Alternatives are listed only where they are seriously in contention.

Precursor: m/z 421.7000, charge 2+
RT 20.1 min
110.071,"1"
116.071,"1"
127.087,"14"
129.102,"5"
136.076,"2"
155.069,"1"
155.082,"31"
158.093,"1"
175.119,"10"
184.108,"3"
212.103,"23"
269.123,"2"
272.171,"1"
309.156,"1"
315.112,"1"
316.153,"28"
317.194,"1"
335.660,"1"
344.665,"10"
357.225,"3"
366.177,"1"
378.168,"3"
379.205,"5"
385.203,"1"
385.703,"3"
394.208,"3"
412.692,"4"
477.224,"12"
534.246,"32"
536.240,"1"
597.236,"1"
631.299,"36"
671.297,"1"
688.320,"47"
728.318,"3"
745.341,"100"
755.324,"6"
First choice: PGGPGMGNR [0.99]
Elemental formula: C33H55N13O11S
Calculated monoisotopic mass: 841.3865 Da
Intensity explained: 90%
Bonds covered: 6 of 8
Protein's organism: Homo sapiens
Order taken from the database: M6-N8
Assignments: y8 (745.341); y7 (688.320); y6 (631.299); y5 (534.246); b2 (155.082); y6(2+) (316.153); b3 (212.103); a2 (127.087); y4 (477.224); y7(2+) (344.665); y1 (175.119); p-H2O(2+) (412.692); y8-NH3 (728.318); a3 (184.108); int(GGPG) (269.123); b5 (366.177); b4 (309.156); y7-NH3 (671.297); y1-NH3 (158.093)

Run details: The sample comes from Homo sapiens. Precursors were fragmented using HCD.